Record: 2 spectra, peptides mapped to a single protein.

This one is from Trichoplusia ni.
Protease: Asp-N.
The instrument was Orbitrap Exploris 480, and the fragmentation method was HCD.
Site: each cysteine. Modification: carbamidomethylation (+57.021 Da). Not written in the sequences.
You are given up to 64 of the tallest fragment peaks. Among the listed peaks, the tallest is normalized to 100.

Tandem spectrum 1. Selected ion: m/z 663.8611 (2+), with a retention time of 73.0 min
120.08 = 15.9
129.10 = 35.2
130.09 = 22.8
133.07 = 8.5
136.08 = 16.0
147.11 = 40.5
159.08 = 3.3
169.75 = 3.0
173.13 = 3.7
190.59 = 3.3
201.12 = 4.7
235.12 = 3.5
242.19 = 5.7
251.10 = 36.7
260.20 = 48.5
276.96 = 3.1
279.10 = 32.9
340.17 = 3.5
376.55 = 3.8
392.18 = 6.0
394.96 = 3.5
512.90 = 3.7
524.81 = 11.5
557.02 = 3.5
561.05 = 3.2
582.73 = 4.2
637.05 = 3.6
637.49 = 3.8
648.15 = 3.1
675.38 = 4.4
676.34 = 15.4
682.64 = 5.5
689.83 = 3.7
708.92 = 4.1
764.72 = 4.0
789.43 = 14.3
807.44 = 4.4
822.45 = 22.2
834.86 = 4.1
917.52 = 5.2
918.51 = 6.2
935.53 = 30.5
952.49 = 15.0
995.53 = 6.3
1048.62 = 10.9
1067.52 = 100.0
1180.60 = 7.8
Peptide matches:
* DYILFRGSDIK: 0.90
Annotation:
147.11: y1
260.20: y2
675.38: y6
822.45: y7
935.53: y8
1048.62: y9
524.81: y9++
279.10: b2
392.18: b3
952.49: b8
1067.52: b9
1180.60: b10
129.10: y1-H2O
130.09: y1-NH3
242.19: y2-H2O
917.52: y8-H2O
918.51: y8-NH3
251.10: a2
120.08: immonium F
136.08: immonium Y

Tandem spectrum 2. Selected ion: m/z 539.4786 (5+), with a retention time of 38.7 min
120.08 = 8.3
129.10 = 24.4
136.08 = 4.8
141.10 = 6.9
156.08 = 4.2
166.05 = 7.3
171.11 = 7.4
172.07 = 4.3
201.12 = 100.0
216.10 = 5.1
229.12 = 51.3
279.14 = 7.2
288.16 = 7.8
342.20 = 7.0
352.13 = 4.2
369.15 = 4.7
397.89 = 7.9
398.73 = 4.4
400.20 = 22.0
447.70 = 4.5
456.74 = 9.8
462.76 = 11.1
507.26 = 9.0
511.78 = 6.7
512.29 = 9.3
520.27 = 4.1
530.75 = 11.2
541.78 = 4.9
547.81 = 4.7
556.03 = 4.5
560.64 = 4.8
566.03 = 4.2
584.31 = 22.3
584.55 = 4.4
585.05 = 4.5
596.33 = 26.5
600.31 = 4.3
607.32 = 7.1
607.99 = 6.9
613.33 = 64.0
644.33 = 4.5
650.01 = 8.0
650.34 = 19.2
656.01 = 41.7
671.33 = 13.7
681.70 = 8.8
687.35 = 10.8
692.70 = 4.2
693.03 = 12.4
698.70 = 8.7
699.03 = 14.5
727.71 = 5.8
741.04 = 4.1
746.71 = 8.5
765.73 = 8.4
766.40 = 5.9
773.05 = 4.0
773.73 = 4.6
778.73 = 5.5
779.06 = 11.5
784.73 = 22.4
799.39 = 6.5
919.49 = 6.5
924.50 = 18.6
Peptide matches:
* DLIGGGSQQSASRSGTPAVGAHRKSPTA: 0.99
Annotation:
288.16: y3
398.73: y7++
924.50: y9
462.76: y9++
512.29: y10++
547.81: y11++
596.33: y12++
397.89: y12+++
560.64: y17+++
584.31: y18+++
919.49: y19++
613.33: y19+++
656.01: y20+++
698.70: y21+++
727.71: y22+++
746.71: y23+++
765.73: y24+++
784.73: y25+++
229.12: b2
342.20: b3
773.73: b24+++
201.12: a2
171.11: int IG
172.07: int GGG
216.10: int SQ
699.03: y21+++ isotope

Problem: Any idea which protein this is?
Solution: Large ribosomal subunit protein eL18 (LOC113498215, A0A7E5W030).

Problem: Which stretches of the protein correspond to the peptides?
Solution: DYILFRGSDIK (63-73), DLIGGGSQQSASRSGTPAVGAHRKSPTA (183-210).

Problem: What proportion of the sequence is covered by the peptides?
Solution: Together they cover 39 out of 708 residues (6%).